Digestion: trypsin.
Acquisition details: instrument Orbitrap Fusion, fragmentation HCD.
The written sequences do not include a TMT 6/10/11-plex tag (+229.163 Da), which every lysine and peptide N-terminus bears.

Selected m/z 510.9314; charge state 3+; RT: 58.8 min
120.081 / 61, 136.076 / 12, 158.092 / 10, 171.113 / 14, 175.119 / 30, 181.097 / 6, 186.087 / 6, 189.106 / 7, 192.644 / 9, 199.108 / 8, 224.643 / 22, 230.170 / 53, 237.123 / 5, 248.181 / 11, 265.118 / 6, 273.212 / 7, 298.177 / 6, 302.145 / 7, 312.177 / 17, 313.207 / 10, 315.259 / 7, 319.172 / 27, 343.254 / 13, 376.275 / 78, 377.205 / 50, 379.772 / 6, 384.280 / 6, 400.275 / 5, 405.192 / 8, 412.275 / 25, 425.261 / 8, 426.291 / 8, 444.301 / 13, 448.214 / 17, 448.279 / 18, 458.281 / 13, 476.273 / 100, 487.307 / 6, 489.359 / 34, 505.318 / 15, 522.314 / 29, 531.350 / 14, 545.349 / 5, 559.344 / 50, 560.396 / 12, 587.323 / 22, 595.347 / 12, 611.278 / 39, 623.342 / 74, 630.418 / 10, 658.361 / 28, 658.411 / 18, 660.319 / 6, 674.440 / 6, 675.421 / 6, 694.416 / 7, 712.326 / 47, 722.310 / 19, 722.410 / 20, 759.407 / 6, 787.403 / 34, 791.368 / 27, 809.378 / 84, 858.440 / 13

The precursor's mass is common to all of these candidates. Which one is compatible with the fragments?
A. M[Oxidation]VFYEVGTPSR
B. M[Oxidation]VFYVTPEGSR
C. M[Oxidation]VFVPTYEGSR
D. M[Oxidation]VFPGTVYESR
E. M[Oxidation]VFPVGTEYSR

C
Number of matched b and y ions: 4 for A, 6 for B, 11 for C, 4 for D and 5 for E.

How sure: firm
Fragment matches:
ion	m/z
imm(F)	120.081
imm(Y)	136.076
y_1-NH3	158.092
internal PT-CO	171.113
y_1	175.119
internal PT-H2O	181.097
internal PT	199.108
tag ion	230.170
internal TY-CO	237.123
internal TY	265.118
internal VPT	298.177
y_3-NH3	302.145
y_3	319.172
b_1	377.205
y_7++	405.192
b_2-CH4SO	412.275
y_4	448.214
a_2	448.279
b_2	476.273
b_3-CH4SO	559.344
a_3	595.347
y_5	611.278
b_3	623.342
b_4-CH4SO	658.411
a_4	694.416
y_6	712.326
b_4	722.410
y_7-H2O	791.368
y_7	809.378